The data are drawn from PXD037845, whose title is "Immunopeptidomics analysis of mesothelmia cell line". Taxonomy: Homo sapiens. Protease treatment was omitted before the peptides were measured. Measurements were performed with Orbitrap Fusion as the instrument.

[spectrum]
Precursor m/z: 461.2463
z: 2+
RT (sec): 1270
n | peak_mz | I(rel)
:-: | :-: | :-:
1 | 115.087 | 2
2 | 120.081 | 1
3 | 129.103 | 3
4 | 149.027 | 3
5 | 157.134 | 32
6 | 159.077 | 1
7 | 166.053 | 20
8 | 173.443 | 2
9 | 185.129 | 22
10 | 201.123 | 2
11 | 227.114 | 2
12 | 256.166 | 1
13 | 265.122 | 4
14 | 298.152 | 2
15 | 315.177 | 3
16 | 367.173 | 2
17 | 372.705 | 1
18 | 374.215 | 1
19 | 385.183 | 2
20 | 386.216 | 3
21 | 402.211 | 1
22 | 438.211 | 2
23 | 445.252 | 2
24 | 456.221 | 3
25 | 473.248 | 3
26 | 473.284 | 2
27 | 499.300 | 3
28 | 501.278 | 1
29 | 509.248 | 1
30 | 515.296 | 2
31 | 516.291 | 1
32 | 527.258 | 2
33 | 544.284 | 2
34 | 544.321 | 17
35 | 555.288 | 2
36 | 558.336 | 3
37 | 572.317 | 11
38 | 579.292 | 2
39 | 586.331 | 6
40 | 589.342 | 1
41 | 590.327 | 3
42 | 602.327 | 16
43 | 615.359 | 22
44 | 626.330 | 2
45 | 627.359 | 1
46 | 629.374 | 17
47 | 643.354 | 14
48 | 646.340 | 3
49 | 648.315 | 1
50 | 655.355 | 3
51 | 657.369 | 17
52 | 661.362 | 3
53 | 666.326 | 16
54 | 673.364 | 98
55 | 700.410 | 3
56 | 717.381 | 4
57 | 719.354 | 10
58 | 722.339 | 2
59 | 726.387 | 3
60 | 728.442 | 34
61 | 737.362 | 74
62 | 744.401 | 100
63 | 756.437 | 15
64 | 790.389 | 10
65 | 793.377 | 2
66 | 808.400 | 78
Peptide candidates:
- IAASRSAVM[+15.9949], 99%
Precursor error: +3.4 ppm | Intensity explained: 81% | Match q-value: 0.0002 | Source protein: Uncharacterized protein C1orf198 (C1orf198, Q9H425) | Observed mass: 920.478 Da
Peak labels: 166.053 -> y1, 265.122 -> y2, 579.292 -> y5, 666.326 -> y6, 737.362 -> y7, 808.400 -> y8, 185.129 -> b2, 256.166 -> b3, 499.300 -> b5, 586.331 -> b6, 657.369 -> b7, 756.437 -> b8, 201.123 -> y2-CH4SO, 515.296 -> y5-CH4SO, 602.327 -> y6-CH4SO, 648.315 -> y6-H2O, 673.364 -> y7-CH4SO, 719.354 -> y7-H2O, 744.401 -> y8-CH4SO, 790.389 -> y8-H2O, 157.134 -> a2, 558.336 -> a6, 629.374 -> a7, 728.442 -> a8, 159.077 -> internal AS, 315.177 -> internal ASR, 386.216 -> internal AASR, 402.211 -> internal ASRS